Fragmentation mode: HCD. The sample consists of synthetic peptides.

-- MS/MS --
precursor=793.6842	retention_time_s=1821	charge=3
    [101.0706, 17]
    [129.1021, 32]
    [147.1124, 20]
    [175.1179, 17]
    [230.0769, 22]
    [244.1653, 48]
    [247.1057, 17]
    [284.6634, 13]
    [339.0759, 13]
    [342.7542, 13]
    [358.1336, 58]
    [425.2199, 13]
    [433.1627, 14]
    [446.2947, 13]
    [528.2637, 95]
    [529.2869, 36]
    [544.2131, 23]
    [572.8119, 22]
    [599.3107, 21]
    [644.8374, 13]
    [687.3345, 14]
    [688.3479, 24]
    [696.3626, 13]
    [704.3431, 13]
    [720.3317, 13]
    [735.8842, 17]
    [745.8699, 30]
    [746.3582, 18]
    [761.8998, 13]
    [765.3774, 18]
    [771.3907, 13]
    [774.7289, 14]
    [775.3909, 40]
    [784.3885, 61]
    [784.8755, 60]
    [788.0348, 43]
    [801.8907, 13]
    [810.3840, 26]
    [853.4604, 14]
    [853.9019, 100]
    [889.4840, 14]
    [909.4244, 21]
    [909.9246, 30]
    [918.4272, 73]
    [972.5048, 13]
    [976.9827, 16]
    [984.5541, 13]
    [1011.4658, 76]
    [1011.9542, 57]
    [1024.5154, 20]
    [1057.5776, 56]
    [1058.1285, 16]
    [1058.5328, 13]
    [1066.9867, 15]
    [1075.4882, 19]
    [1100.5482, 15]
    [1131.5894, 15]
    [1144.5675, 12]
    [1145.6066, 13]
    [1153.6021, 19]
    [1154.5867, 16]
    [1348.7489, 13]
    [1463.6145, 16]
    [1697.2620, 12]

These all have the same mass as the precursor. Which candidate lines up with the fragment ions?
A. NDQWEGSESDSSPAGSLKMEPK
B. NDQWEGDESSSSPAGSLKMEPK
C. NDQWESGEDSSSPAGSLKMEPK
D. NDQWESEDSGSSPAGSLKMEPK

Chosen: D (NDQWESEDSGSSPAGSLKMEPK). Matching b and y ions: 13 for A, 13 for B, 14 for C and 17 for D.

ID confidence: 99%
Peaks accounted for:
mz,ion
147.11,y1
244.17,y2
889.48,y8
1057.58,y10
529.29,y10++
572.81,y11++
644.84,y13++
688.35,y14++
745.87,y15++
810.38,y16++
853.90,y17++
918.43,y18++
1011.47,y19++
1075.49,y20++
230.08,b2
358.13,b3
544.21,b4
129.10,y1-H2O
909.42,y18-H2O++
909.92,y18-NH3++
1066.99,y20-NH3++
101.07,imm. Q